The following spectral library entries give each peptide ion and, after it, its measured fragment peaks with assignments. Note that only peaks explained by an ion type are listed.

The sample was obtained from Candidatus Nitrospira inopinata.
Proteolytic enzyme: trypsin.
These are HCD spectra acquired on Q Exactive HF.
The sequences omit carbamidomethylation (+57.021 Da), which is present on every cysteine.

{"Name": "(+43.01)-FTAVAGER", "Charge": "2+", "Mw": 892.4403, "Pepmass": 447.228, "mz": [72.082, 74.061, 84.045, 102.055, 120.081, 163.087, 175.119, 191.081, 274.119, 292.129, 345.156, 361.182, 363.166, 432.220, 531.289, 602.327, 703.374], "h": [29, 13, 13, 15, 100, 59, 28, 27, 27, 15, 20, 19, 12, 67, 52, 47, 26], "annotation": ["V immonium", "T immonium", "E-H2O immonium", "E immonium", "F immonium", "a1", "y1", "b1", "b2-H2O", "b2", "b3-H2O", "y3", "b3", "y4", "y5", "y6", "y7"]}
Chance of being right: 90%